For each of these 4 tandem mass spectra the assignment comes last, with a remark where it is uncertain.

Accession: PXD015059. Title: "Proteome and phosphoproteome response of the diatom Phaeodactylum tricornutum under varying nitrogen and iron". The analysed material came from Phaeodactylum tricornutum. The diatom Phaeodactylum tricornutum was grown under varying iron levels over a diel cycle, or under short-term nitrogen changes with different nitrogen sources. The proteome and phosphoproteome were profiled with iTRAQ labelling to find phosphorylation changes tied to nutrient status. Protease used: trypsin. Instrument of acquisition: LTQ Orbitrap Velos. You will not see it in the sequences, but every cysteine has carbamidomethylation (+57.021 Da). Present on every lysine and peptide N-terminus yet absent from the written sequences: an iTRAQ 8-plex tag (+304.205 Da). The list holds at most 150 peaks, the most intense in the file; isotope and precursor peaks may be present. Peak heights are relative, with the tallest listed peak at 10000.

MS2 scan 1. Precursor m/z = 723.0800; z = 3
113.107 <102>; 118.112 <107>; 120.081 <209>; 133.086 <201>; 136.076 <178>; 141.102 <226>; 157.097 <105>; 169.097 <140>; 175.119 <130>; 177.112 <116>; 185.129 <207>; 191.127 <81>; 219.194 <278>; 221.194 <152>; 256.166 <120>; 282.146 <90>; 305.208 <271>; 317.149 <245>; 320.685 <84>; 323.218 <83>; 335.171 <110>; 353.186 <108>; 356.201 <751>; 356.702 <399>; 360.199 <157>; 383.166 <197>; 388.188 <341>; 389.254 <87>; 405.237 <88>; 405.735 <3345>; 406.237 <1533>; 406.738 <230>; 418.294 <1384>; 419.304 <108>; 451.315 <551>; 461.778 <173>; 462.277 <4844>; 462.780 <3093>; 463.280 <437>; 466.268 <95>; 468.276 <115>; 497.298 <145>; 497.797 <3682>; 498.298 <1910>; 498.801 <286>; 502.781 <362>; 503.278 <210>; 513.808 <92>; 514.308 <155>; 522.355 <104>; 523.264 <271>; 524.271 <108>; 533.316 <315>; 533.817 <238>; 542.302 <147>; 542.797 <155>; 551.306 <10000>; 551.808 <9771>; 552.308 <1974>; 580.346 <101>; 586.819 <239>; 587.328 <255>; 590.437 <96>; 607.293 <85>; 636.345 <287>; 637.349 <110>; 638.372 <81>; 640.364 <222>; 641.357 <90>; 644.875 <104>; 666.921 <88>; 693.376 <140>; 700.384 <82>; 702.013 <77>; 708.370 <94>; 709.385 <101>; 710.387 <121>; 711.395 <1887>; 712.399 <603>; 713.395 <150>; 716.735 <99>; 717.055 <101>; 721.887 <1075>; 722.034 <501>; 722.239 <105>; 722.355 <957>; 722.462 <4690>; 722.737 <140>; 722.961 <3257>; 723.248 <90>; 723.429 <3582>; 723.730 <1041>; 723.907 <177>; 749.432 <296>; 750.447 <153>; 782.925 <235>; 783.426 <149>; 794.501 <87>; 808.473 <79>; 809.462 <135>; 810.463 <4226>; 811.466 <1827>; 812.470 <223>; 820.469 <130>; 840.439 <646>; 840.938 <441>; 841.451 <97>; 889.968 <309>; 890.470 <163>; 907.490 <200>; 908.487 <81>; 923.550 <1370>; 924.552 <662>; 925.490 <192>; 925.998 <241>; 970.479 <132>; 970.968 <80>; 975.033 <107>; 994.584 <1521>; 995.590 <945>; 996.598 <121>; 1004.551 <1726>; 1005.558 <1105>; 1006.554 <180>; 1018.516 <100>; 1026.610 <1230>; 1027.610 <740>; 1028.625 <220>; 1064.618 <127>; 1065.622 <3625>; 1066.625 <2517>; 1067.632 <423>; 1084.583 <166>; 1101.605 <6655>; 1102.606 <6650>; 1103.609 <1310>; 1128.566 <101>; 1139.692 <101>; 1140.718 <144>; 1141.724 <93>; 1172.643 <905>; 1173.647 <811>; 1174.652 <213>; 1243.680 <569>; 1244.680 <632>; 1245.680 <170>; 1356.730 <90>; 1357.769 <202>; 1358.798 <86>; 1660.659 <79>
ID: YTAAVLAAPPSALLYANR isolated at M+1
P(correct): 0.99
Cleavages seen: 15 of 17
Matched peaks:
- reporter, 113.107
- reporter, 118.112
- Y immonium, 136.076
- internal-AP-CO, 141.102
- internal-AP, 169.097
- y1, 175.119
- internal-LA, 185.129
- internal-LAA, 256.166
- internal-PPS, 282.146
- y3, 360.199
- internal-PPSAL, 466.268
- b1, 468.276
- y9^2+, 502.781
- y9^2+ isotope, 503.278
- y4, 523.264
- y4 isotope, 524.271
- y10-H2O^2+, 542.302
- y10-NH3^2+, 542.797
- y10^2+, 551.306
- y10^2+ isotope, 551.808
- y10^2+ 2nd isotope, 552.308
- y11^2+, 586.819
- y5, 636.345
- y5 isotope, 637.349
- b3, 640.364
- b4, 711.395
- b4 isotope, 712.399
- p-H2O^3+, 716.735
- y6, 749.432
- b5, 810.463
- b5 isotope, 811.466
- b5 2nd isotope, 812.470
- y7, 820.469
- y8, 907.490
- y8 isotope, 908.487
- b6, 923.550
- b6 isotope, 924.552
- b7, 994.584
- b7 isotope, 995.590
- b7 2nd isotope, 996.598
- y9, 1004.551
- y9 isotope, 1005.558
- y9 2nd isotope, 1006.554
- b8, 1065.622
- b8 isotope, 1066.625
- b8 2nd isotope, 1067.632
- y10-NH3, 1084.583
- y10, 1101.605
- y10 isotope, 1102.606
- y10 2nd isotope, 1103.609
- y11, 1172.643
- y11 isotope, 1173.647
- y11 2nd isotope, 1174.652
- y12, 1243.680
- y12 isotope, 1244.680
- y12 2nd isotope, 1245.680

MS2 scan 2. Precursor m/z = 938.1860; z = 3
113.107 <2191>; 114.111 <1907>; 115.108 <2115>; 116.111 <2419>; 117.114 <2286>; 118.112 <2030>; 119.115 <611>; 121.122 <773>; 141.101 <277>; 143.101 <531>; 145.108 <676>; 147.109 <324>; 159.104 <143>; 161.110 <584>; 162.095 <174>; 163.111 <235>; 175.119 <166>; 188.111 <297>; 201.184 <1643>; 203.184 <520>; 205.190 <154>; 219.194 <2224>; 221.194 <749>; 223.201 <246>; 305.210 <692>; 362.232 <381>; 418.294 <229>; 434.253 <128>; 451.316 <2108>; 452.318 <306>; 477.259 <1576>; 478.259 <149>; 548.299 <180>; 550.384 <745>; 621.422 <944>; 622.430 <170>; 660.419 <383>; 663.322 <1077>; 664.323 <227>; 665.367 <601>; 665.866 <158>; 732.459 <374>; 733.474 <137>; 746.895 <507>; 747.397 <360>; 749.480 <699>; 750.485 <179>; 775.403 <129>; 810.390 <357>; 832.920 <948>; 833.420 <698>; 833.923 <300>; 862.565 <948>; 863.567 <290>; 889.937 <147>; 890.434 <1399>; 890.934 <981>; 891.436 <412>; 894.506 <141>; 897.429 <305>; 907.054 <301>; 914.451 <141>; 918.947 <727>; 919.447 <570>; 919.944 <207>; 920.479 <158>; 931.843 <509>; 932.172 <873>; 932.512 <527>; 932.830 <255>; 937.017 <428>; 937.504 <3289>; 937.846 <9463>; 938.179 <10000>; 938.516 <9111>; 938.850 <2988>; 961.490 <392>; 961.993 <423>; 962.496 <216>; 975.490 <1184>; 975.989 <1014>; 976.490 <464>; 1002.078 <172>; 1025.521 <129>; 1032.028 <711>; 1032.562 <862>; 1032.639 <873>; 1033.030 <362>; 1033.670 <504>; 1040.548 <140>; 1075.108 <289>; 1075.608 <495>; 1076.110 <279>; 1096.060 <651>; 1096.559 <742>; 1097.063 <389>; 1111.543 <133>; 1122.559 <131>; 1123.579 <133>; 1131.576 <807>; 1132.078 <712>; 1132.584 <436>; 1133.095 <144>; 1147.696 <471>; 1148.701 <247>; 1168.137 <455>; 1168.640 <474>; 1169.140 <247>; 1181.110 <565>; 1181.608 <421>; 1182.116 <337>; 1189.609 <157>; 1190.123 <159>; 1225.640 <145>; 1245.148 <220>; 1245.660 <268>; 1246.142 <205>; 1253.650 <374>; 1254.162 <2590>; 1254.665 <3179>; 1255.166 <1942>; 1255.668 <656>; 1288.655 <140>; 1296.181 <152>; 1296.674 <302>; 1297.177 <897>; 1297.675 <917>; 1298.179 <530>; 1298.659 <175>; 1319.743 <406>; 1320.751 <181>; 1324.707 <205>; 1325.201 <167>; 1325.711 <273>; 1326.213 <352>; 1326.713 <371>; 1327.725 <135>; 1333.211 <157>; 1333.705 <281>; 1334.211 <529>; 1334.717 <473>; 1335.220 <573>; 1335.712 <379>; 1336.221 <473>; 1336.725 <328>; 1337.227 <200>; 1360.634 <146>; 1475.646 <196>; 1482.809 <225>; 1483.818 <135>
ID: GDADFSKYGDDGILQAVK isolated at M+1
P(correct): 0.99
Cleavages seen: 17 of 17
Matched peaks:
- reporter, 113.107
- reporter, 114.111
- reporter, 115.108
- reporter, 116.111
- reporter, 117.114
- reporter, 118.112
- reporter, 119.115
- reporter, 121.122
- tag ion, 305.210
- b1, 362.232
- y1, 451.316
- y1 isotope, 452.318
- b2, 477.259
- b2 isotope, 478.259
- b3, 548.299
- y2, 550.384
- y3, 621.422
- y3 isotope, 622.430
- b4, 663.322
- b4 isotope, 664.323
- b7^2+, 665.367
- b7^2+ isotope, 665.866
- y4-NH3, 732.459
- b8^2+, 746.895
- b8^2+ isotope, 747.397
- y4, 749.480
- y4 isotope, 750.485
- b9^2+, 775.403
- b5, 810.390
- b10^2+, 832.920
- b10^2+ isotope, 833.420
- b10^2+ 2nd isotope, 833.923
- y5, 862.565
- y5 isotope, 863.567
- b11^2+, 890.434
- b11^2+ isotope, 890.934
- b11^2+ 2nd isotope, 891.436
- b6, 897.429
- b12^2+, 918.947
- b12^2+ isotope, 919.447
- b12^2+ 2nd isotope, 919.944
- p-H2O^3+, 931.843
- p-H2O^3+ isotope, 932.172
- p-H2O^3+ 2nd isotope, 932.512
- p^3+, 937.846
- p^3+ isotope, 938.179
- p^3+ 2nd isotope, 938.516
- p^3+ 3rd isotope, 938.850
- b13^2+, 975.490
- b13^2+ isotope, 975.989
- b13^2+ 2nd isotope, 976.490
- b14^2+, 1032.028
- y14^2+, 1075.108
- y14^2+ isotope, 1075.608
- y14^2+ 2nd isotope, 1076.110
- b15^2+, 1096.060
- b15^2+ isotope, 1096.559
- b15^2+ 2nd isotope, 1097.063
- b16-H2O^2+, 1122.559
- b16^2+, 1131.576
- b16^2+ isotope, 1132.078
- b16^2+ 2nd isotope, 1132.584
- b16^2+ 3rd isotope, 1133.095
- y8, 1147.696
- y8 isotope, 1148.701
- y16^2+, 1168.137
- y16^2+ isotope, 1168.640
- y16^2+ 2nd isotope, 1169.140
- b17^2+, 1181.110
- b17^2+ isotope, 1181.608
- b17^2+ 2nd isotope, 1182.116
- y17^2+, 1225.640
- y10, 1319.743
- y10 isotope, 1320.751
- y11, 1482.809
- y11 isotope, 1483.818

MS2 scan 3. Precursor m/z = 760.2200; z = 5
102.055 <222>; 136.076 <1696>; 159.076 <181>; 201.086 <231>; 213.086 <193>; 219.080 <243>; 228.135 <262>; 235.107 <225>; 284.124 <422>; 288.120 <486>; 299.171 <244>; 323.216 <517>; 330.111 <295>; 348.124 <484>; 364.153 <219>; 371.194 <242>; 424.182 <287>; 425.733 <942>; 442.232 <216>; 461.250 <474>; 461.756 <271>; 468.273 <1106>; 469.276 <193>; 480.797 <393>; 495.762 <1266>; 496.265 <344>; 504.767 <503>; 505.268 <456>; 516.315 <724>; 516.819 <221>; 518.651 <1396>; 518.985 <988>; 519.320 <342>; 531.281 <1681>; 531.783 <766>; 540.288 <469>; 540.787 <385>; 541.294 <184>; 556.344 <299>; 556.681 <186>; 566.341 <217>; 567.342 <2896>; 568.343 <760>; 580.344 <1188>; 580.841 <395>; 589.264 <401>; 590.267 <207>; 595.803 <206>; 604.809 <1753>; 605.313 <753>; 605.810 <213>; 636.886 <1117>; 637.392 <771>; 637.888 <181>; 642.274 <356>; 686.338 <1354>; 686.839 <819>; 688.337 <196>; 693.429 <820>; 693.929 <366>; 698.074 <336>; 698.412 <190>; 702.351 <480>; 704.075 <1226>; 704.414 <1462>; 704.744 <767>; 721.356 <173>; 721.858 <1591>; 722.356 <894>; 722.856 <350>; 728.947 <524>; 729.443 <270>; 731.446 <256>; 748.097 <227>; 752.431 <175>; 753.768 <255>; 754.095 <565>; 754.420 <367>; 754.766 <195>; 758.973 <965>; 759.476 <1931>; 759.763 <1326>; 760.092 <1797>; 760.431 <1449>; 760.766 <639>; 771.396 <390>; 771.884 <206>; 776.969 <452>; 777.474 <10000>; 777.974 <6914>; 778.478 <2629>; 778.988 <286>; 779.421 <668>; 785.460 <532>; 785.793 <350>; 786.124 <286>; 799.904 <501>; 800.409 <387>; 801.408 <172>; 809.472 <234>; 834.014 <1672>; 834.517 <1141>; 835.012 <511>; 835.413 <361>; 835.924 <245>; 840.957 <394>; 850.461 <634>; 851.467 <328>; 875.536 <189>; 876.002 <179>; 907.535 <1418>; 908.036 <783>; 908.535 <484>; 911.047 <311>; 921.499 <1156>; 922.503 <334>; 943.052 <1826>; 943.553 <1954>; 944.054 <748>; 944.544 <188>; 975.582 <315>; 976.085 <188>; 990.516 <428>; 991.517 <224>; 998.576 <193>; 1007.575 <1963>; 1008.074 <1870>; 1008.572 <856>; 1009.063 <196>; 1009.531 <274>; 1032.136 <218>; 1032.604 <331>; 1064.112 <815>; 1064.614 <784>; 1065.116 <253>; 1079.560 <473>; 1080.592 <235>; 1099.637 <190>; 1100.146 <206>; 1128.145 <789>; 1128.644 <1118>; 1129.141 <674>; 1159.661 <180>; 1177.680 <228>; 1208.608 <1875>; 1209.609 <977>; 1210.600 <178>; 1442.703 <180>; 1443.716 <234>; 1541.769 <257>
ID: YVPDAASAEYAVGAIEAM(ox)LPAILQAANPARK isolated at M+1
P(correct): 0.99
Cleavages seen: 22 of 30
Matched peaks:
- E immonium, 102.055
- Y immonium, 136.076
- internal-AS, 159.076
- internal-AE, 201.086
- internal-PD, 213.086
- internal-AM(ox), 219.080
- internal-AVG, 228.135
- internal-YA, 235.107
- internal-PDA, 284.124
- internal-SAE, 288.120
- internal-AVGA, 299.171
- internal-EAM(ox)-H2O, 330.111
- internal-EAM(ox), 348.124
- internal-GAIE, 371.194
- b1, 468.273
- b1 isotope, 469.276
- y6^2+, 480.797
- y7^2+, 516.315
- y7^2+ isotope, 516.819
- y12^3+, 518.651
- y12^3+ isotope, 518.985
- y12^3+ 2nd isotope, 519.320
- y13^3+, 556.344
- y13^3+ isotope, 556.681
- b2, 567.342
- b2 isotope, 568.343
- y8^2+, 580.344
- y8^2+ isotope, 580.841
- y9^2+, 636.886
- y9^2+ isotope, 637.392
- y9^2+ 2nd isotope, 637.888
- y10^2+, 693.429
- y10^2+ isotope, 693.929
- y11^2+, 728.947
- y11^2+ isotope, 729.443
- y19^3+, 752.431
- y12^2+, 777.474
- y12^2+ isotope, 777.974
- y12^2+ 2nd isotope, 778.478
- b4, 779.421
- y20^3+, 785.460
- y20^3+ isotope, 785.793
- y20^3+ 2nd isotope, 786.124
- y13^2+, 834.014
- y13^2+ isotope, 834.517
- y13^2+ 2nd isotope, 835.012
- b5, 850.461
- b5 isotope, 851.467
- y14-CH4SO^2+, 875.536
- y14^2+, 907.535
- y14^2+ isotope, 908.036
- y14^2+ 2nd isotope, 908.535
- y15-CH4SO^2+, 911.047
- b6, 921.499
- b6 isotope, 922.503
- y15^2+, 943.052
- y15^2+ isotope, 943.553
- y15^2+ 2nd isotope, 944.054
- b7-H2O, 990.516
- b7-H2O isotope, 991.517
- y16-H2O^2+, 998.576
- y16^2+, 1007.575
- y16^2+ isotope, 1008.074
- y16^2+ 2nd isotope, 1008.572
- y17^2+, 1064.112
- y17^2+ isotope, 1064.614
- y17^2+ 2nd isotope, 1065.116
- b8, 1079.560
- y18^2+, 1099.637
- y18^2+ isotope, 1100.146
- y19^2+, 1128.145
- y19^2+ isotope, 1128.644
- y19^2+ 2nd isotope, 1129.141
- y20^2+, 1177.680
- b9, 1208.608
- b9 isotope, 1209.609
- b11, 1442.703
- b11 isotope, 1443.716
- b12, 1541.769

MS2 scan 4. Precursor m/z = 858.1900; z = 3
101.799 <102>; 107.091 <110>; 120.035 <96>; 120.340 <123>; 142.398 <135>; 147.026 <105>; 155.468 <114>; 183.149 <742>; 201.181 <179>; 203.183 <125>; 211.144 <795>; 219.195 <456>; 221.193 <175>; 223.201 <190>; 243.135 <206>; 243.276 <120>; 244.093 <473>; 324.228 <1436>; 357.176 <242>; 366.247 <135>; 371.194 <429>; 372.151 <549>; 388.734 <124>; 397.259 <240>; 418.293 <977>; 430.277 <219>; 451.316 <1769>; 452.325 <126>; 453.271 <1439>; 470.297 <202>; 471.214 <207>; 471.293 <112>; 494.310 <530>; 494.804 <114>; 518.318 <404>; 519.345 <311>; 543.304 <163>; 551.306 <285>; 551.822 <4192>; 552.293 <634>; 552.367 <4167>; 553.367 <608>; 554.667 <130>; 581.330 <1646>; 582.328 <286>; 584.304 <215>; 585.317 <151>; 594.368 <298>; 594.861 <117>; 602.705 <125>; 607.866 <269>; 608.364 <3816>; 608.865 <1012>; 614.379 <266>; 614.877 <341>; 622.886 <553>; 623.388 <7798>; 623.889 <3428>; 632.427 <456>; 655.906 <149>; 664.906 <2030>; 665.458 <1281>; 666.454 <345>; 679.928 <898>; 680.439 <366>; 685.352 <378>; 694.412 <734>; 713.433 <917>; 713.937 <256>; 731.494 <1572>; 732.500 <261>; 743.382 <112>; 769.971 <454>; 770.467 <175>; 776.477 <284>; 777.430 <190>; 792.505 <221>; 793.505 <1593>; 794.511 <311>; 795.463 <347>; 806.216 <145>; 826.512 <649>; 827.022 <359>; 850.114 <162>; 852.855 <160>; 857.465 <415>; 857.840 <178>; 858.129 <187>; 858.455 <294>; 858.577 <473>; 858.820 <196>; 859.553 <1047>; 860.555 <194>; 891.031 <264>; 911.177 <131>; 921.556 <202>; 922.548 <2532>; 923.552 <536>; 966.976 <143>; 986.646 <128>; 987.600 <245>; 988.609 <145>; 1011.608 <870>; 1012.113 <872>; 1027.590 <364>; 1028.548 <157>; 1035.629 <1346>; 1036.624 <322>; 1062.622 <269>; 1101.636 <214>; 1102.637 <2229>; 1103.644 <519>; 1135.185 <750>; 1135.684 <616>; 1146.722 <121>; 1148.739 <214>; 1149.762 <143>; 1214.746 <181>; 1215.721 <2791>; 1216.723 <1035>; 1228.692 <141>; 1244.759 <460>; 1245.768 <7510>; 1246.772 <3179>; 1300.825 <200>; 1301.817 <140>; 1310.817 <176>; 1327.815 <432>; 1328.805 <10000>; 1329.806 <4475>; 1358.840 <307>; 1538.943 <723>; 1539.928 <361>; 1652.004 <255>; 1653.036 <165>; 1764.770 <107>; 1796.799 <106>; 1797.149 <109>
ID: VGVIGMGRIGLVHLEAITK isolated at M+1
P(correct): 0.30
Matched peaks:
- y3-H2O^2+, 324.228
- y1, 451.316
- y2, 552.367
- y2 isotope, 553.367
- b9^2+, 594.368
- y8^2+, 607.866
- y8^2+ isotope, 608.364
- y8^2+ 2nd isotope, 608.865
- b10^2+, 622.886
- b10^2+ isotope, 623.388
- b10^2+ 2nd isotope, 623.889
- y9-NH3^2+, 655.906
- y3, 665.458
- y14^2+, 921.556
- y8, 1214.746
- b10, 1244.759
- b10 isotope, 1245.768
- b10 2nd isotope, 1246.772
- y9-NH3, 1310.817
- y9, 1327.815